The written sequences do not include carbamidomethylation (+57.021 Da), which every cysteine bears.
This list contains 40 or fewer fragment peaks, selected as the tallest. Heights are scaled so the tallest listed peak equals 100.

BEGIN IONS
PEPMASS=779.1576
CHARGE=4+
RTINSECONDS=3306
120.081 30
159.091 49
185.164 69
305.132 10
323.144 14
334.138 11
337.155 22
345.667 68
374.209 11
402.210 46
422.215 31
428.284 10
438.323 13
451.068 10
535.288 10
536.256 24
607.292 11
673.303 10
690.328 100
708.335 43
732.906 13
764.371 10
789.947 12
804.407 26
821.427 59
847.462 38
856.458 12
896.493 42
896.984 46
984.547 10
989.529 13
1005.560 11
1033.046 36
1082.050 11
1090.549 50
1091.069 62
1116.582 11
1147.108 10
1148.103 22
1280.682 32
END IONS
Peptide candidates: {"HNAVNATLIDSWVDIAIFQLKEGSSKEK": "99%"}
Modifications: none; Calculated monoisotopic mass: 3112.6193 Da; Explained intensity: 67%; Organism: Homo sapiens; Residues the ladder does not order: H1-A3, V13-I15, A16-I17, F18-Q19, L20-K21, E22-K28
Marked peaks:
mz,ion
120.081,imm. F
159.091,imm. W
305.132,b3-H2O
323.144,b3
345.667,b7-H2O++
402.210,b8-H2O++
422.215,b4
536.256,b5
607.292,b6
690.328,b7-H2O
708.335,b7
732.906,y13++
764.371,y7
804.407,b8-NH3
821.427,b8
896.493,y16++
989.529,y17++
1005.560,y9
1033.046,y18++
1082.050,y19-NH3++
1090.549,y19++
1116.582,y10-NH3
1147.108,y20++
1280.682,y11

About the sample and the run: Source organism: Homo sapiens. Digestion protease: trypsin. The method of fragmentation was HCD.